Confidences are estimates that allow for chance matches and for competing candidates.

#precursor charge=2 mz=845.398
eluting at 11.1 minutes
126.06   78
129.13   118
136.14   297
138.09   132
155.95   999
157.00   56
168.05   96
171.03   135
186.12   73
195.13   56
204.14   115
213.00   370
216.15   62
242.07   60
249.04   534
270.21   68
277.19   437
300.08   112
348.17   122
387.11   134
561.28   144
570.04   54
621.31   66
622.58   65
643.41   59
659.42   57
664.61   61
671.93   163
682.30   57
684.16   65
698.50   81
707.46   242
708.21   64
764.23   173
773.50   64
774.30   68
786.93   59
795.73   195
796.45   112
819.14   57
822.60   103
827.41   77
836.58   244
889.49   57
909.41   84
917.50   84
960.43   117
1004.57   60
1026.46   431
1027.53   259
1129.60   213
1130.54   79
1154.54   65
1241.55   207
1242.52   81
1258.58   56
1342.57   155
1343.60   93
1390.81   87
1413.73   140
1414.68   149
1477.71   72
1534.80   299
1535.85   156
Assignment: YLATSQPRPDSSSSGH
Certainty: 99%
Monoisotopic mass: 1688.7754 Da | Explained intensity: 69% | Bonds covered: 11 of 15 | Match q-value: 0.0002 | Stretches of unproven order: Y1-L2, P7-R8, P9-D10
Ion assignments: 155.95 y1 +H | 213.00 y2 +G | 300.08 y3 +S | 387.11 y4 +S | 561.28 y6 +SS | 1026.46 y10 | 1154.54 y11 +Q | 1241.55 y12 +S | 621.31 y12++ | 1342.57 y13 +T | 671.93 y13++ | 1413.73 y14 +A | 707.46 y14++ | 277.19 b2 +YL | 348.17 b3 +A | 917.50 b8 | 1129.60 b10 +PD | 1390.81 b13 +SSS | 1477.71 b14 +S | 1534.80 b15 +G | 138.09 y1-H2O | 195.13 y2-H2O | 698.50 y14-H2O++ | 249.04 a2 | 889.49 a8 | 836.58 precursor-H2O++ | 1027.53 y10 M+1 | 1130.54 b10 M+1 | 1242.52 y12 M+1 | 1343.60 y13 M+1 | 1414.68 y14 M+1 | 1535.85 b15 M+1

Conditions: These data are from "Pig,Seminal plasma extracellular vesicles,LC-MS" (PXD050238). The specimen is from Sus scrofa domesticus. Extracellular vesicles isolated from seminal plasma by differential ultracentrifugation and 0.22 µm filtration; lysed in 8 M urea, reduced, alkylated, trypsin-digested by FASP; C18 nano-LC with 12-step separation on Orbitrap Fusion, data-dependent MS/MS. Experimental condition: strain: Yorkshire; material: seminal plasma extracellular vesicles; extract: ultracentrifugation-isolated vesicles, urea lysis, FASP trypsin digest. Proteins were proteolysed with trypsin. Instrument: Orbitrap Fusion, HCD. Fragment masses are of low resolution, good to about 0.5 m/z.